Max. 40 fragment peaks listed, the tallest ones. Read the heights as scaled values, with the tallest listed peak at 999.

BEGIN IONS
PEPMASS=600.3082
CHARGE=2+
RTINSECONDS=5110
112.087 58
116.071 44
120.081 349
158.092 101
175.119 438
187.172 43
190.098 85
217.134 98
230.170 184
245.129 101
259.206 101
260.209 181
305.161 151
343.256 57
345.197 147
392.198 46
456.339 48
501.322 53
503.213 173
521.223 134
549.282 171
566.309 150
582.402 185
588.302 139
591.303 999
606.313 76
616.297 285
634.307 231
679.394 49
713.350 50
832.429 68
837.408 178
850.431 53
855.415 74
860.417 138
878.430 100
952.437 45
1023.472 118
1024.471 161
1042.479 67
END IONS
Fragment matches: nothing assigned
Ranking: no confident match
Measured neutral mass: 1198.602 Da

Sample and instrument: The biological source of the sample is Mus musculus. The study asks how loss of the tRNA-modifying Elongator subunit Elp3 changes the proteome of mouse bone marrow myeloid progenitors. Three pooled control (Elp3fl/fl) and three Elp3-deficient (Elp3fl/fl vav-iCre) samples were labelled with TMT 6-plex, combined and analysed together. Sample details: material: bone marrow myeloid progenitor cells (Lineage- Sca1- Kit+); genotypes mixed: control (Elp3 floxed) and Elp3-deficient (Elp3 floxed vav-iCre), 3 each. Peptides were produced with trypsin as the protease. Measurements were performed with Q Exactive as the instrument.